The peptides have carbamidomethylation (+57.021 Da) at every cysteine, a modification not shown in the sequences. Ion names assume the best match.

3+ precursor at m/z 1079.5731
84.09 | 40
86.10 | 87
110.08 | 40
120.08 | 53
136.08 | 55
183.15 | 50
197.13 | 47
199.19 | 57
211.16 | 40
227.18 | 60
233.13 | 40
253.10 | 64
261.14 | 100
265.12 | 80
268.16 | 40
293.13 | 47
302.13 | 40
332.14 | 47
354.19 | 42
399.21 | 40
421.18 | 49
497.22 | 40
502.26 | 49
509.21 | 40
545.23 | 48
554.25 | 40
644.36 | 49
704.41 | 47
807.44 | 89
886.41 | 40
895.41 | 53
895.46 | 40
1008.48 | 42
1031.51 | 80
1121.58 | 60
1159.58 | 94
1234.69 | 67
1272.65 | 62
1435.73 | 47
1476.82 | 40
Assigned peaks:
y5+: 644.36
y6+ +Y: 807.44
y8+ +SH: 1031.51
y9+ +Q: 1159.58
y10+ +I: 1272.65
y11+ +Y: 1435.73
b11+: 1121.58
b12+ +L: 1234.69
int PYIQ: 502.26
Best hit: ILLTGNSHGVELPLIFPYIQSHYQEVLR - very likely, 90%
Modified residues: none
Explained intensity: 28%
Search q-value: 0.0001
Measured neutral mass: 3235.697 Da
Residues the ladder does not order: I1-E11, P13-P17, S21-H22, Q24-R28

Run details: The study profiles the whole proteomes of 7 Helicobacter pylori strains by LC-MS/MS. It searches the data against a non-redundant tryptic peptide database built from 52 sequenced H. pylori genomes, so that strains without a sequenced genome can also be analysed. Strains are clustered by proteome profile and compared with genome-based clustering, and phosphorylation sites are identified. Recorded for this sample: organism: Helicobacter pylori. Protease used: trypsin.